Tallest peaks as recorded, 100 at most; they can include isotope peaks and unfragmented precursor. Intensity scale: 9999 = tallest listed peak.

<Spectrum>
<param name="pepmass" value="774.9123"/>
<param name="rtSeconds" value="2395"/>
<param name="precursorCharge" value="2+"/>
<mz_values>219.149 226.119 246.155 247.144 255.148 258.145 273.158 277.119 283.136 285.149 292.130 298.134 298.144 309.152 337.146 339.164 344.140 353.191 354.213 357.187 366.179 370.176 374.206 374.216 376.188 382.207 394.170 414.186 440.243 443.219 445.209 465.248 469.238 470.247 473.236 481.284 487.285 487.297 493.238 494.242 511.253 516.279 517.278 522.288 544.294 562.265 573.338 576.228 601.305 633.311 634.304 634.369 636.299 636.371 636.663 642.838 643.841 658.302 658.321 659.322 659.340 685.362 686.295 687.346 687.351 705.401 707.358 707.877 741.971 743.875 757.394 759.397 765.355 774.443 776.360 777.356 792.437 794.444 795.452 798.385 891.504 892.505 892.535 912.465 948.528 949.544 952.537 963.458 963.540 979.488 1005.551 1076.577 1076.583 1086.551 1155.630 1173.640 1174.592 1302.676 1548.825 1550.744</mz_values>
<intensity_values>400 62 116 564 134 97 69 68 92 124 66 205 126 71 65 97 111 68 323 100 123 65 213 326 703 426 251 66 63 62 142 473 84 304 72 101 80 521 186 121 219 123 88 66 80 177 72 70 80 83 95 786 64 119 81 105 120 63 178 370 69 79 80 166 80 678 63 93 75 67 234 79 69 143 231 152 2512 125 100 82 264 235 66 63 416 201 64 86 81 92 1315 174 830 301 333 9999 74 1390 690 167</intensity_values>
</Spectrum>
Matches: {"VFEPAGGVSAFIQAR": "99%"}
Molecular formula: C71H109N19O20; Error: +0.3 ppm; Share of listed intensity explained: 73%; Bond coverage: 12 of 14; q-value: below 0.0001; Species: Caulobacter vibrioides; Precursor neutral mass: 1547.810 Da; Residues the ladder does not order: V1-F2, A14-R15
Fragment annotation:
mz,ion
246.155,y2
374.216,y3
487.297,y4
634.369,y5
705.401,y6
792.437,y7
891.504,y8
948.528,y9
1005.551,y10
1076.583,y11
1173.640,y12
1302.676,y13
247.144,b2
376.188,b3
473.236,b4
601.305,b6
658.321,b7
757.394,b8
357.187,y3-17
1155.630,y12-18
642.838,y13-18^2+
219.149,a2
1548.825,prec
226.119,internal PAG
258.145,internal VSA
277.119,internal FE
382.207,internal PAGGV
445.209,internal FEPA
469.238,internal PAGGVS
892.505,y8 isotope

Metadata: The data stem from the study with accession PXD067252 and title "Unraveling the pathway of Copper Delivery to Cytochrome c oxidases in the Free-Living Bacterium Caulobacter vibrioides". Sample source (organism): Caulobacter vibrioides NA1000. Sample conditions: strain: NA1000; material: whole cells. enzyme=trypsin. Instrument used: timsTOF Pro.